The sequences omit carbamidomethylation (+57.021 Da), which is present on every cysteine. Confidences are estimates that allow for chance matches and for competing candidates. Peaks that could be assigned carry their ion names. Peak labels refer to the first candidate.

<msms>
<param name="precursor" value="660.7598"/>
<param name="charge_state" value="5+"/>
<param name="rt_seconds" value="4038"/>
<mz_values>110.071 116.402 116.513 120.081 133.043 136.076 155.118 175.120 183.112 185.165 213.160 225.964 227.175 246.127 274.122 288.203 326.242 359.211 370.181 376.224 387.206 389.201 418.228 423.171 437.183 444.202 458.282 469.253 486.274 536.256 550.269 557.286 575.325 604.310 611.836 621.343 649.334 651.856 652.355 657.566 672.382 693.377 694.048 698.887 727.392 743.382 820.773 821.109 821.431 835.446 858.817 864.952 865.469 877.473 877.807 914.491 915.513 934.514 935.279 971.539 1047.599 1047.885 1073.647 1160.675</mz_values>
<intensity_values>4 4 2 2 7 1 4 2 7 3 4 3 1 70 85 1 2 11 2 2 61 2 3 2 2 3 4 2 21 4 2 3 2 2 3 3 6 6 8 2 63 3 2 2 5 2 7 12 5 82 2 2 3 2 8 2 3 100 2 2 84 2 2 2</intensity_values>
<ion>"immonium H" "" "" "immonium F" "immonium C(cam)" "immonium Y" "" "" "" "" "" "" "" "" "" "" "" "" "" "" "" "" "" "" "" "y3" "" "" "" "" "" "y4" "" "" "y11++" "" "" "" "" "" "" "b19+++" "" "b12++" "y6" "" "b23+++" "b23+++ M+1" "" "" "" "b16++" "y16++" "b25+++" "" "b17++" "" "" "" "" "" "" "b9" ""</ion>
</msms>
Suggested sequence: YRPVLLFLAHGESSTGVLHPLDGIGLLCHK (high, 90%)
Modified residues: only the fixed ones
Molecular formula: C151H239N41O40S
Calculated monoisotopic mass: 3298.7649 Da
Error: -0.7 ppm
Share of listed intensity explained: 8%
Bond coverage: 11 of 29
Neutral mass: 3298.763 Da
Looks chimeric with: CLIVYPWTLR [z=2] - y1 175.120, b2 274.122, y2 288.203, b3 387.206, b4 486.274, b5 649.334, y5 672.382, y6 835.446, y7 934.514, y8 1047.599, y9 1160.675

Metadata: Taxonomy: Scophthalmus maximus. The sample: material: liver lipid droplets; time: 48 hours post-injection; treatment: PBS injection (control). Proteins were subjected to digestion with trypsin. The fragmentation method was HCD, and the measurements were made on Q Exactive HF.